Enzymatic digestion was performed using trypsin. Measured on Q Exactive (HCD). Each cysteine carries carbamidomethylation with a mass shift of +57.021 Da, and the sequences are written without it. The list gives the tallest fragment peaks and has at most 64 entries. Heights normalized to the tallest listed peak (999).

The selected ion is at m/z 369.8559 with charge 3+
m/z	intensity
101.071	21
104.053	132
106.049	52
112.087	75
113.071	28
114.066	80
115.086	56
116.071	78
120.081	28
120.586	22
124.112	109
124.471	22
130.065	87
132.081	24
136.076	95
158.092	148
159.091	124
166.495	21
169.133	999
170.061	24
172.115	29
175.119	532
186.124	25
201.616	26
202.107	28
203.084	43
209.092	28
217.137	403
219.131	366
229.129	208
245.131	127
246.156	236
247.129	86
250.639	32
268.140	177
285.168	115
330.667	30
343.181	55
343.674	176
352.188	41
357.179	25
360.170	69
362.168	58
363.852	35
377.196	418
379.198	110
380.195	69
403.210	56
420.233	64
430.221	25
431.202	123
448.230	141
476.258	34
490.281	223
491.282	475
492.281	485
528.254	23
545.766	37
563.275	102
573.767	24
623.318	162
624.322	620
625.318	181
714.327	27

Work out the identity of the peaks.
101.07 a1, 104.05 M immonium, 112.09 R-17 immonium, 136.08 Y immonium, 158.09 y1-17, 159.09 W immonium, 175.12 y1, 229.13 y2-17, 246.16 y2, 268.14 b2-17, 285.17 b2, 330.67 y5^2, 357.18 b5-18^2, 360.17 y3-17, 363.85 prec-18^3, 377.20 y3, 420.23 a3, 430.22 b3-18, 431.20 b3-17, 448.23 b3, 528.25 b4-17, 563.28 y4

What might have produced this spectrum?
QRYPWMAR
Conf.: 99%